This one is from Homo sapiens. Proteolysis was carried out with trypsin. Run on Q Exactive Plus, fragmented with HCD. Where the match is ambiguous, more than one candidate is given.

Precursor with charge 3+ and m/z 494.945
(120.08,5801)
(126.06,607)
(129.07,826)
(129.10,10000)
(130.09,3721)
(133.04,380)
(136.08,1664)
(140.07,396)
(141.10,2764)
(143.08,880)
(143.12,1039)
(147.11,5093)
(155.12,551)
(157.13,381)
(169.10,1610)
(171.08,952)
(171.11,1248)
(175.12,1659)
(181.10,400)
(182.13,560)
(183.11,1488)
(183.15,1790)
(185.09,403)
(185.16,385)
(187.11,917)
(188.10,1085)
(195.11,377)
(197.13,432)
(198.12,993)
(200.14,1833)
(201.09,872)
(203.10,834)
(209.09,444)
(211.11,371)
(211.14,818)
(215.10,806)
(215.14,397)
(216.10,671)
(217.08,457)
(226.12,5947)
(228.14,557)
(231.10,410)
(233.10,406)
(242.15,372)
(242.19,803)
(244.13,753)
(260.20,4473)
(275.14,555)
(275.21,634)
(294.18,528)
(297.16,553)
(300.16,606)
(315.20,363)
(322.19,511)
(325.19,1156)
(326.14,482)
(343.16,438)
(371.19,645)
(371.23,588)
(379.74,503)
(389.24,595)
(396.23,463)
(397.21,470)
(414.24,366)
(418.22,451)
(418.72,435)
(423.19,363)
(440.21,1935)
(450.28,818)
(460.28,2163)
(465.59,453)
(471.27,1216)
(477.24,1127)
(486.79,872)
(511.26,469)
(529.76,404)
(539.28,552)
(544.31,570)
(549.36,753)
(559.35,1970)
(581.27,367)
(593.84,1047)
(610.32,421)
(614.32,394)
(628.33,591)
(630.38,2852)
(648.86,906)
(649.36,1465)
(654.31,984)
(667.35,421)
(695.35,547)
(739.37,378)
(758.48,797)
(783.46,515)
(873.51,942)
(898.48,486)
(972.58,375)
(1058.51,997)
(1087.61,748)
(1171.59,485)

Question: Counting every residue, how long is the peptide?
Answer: Residues: 14.

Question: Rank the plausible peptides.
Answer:
1) APQVDVDKAVAELK (almost certain)

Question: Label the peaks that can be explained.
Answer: 129.10 = y1-18; 130.09 = y1-17; 141.10 = a2; 147.11 = y1; 169.10 = b2; 242.15 = internal-AVA; 242.19 = y2-18; 260.20 = y2; 297.16 = b3; 300.16 = internal-VAE; 325.19 = internal-PQV; 371.23 = y3-18; 379.74 = y7^2+; 389.24 = y3; 396.23 = b4; 414.24 = internal-VDKA; 418.22 = b8-18^2+; 418.72 = b8-17^2+; 440.21 = internal-PQVD; 460.28 = y4; 471.27 = y13^3+; 486.79 = y9^2+; 511.26 = b5; 539.28 = b11-17^2+; 544.31 = y10^2+; 559.35 = y5; 593.84 = y11^2+; 610.32 = b6; 630.38 = y6; 648.86 = y12-18^2+; 649.36 = y12-17^2+; 654.31 = internal-PQVDVD; 758.48 = y7; 873.51 = y8; 972.58 = y9; 1087.61 = y10